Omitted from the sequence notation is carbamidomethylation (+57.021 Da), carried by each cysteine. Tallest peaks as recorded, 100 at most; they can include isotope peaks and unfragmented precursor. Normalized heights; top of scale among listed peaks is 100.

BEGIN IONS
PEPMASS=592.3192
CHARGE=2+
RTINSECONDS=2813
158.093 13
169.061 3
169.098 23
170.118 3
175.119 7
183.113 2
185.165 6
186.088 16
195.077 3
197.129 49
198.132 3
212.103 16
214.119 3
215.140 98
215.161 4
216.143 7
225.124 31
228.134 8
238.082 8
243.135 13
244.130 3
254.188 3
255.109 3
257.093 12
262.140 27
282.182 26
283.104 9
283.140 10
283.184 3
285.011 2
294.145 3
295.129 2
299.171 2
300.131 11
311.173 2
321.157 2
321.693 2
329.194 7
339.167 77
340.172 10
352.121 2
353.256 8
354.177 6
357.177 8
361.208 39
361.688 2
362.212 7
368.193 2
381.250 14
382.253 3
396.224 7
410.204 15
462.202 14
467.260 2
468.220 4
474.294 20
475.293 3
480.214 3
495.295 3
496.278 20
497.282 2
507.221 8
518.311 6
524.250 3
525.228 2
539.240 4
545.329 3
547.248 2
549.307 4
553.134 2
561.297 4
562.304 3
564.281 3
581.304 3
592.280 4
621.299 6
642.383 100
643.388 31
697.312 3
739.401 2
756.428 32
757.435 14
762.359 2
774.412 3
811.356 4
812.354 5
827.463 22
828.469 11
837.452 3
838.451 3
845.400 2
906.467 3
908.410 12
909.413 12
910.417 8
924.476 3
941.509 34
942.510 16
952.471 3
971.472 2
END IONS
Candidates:
1) ELNANPAIVDK, firm
Chemical formula: C51H86N14O18 | Precursor mass error: -0.5 ppm | Cleavages seen: 8 of 10 | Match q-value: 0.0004 | Residues the ladder does not order: E1-L2, D10-K11
Peak labels: y2 262.140, y3 361.208, y4 474.294, y5 545.329, y6 642.383, y6++ 321.693, y7 756.428, y8 827.463, y9 941.509, b2 243.135, b3 357.177, y2-H2O 244.130, y7-NH3 739.401, y9-NH3 924.476, b2-H2O 225.124, b3-H2O 339.167, b4-H2O 410.204, b5-H2O 524.250, b5-NH3 525.228, b6-H2O 621.299, a2 215.140, int. NA-CO 158.093, int. PA 169.098, int. NA 186.088, int. NP 212.103, int. LN 228.134, int. PAI 282.182, int. ANP 283.140, int. LNA 299.171, int. NAN 300.131, int. ANPA 354.177, int. PAIV 381.250, int. NPAI 396.224, int. PAIVD 496.278, a2 iso1 216.143, int. PAI iso1 283.184, b3-H2O iso1 340.172, y3 iso1 362.212, int. PAIV iso1 382.253, y4 iso1 475.293, int. PAIVD iso1 497.282, y6 iso1 643.388, y7 iso1 757.435, y8 iso1 828.469, y9 iso1 942.510

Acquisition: The peptides result from digestion with trypsin. Which instrument? Q Exactive.